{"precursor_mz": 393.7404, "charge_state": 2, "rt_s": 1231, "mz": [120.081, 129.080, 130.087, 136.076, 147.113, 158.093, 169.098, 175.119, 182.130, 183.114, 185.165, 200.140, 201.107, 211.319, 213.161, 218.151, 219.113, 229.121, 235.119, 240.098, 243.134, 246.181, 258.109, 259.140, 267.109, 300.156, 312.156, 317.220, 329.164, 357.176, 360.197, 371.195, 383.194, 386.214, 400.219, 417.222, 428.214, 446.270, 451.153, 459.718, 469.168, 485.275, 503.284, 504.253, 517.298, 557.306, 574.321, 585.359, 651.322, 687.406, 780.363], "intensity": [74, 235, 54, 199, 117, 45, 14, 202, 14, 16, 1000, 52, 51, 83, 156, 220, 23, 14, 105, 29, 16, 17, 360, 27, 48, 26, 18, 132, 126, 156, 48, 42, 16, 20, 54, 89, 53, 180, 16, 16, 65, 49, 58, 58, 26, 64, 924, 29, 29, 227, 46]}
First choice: VIGAEVAK
Certainty: 0.99
Modified residues: none
Formula: C35H63N9O11
Theoretical neutral mass: 785.4647 Da
Cleavages seen: 6 of 7
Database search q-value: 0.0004
Protein match: D-erythrulose-4-phosphate isomerase (eryI, Q9ZB26)
Protein's organism: Brucella abortus
Interpreted peaks:
a2	185.165
y6	574.321
internal-GAE	258.109
y7	687.406
y2	218.151
b2	213.161
internal-GAEV	357.176
y3	317.220
y1	147.113
y1-17	130.087
y2-18	200.140
internal-IGAE	371.195
internal-GAE-18	240.098
internal-AEV	300.156
y5	517.298
internal-EV	229.121

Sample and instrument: The origin of the sample is Brucella abortus. Sample conditions: strain: 104-M; material: cells. Proteins were digested with trypsin. Measurements were performed with Q Exactive as the instrument.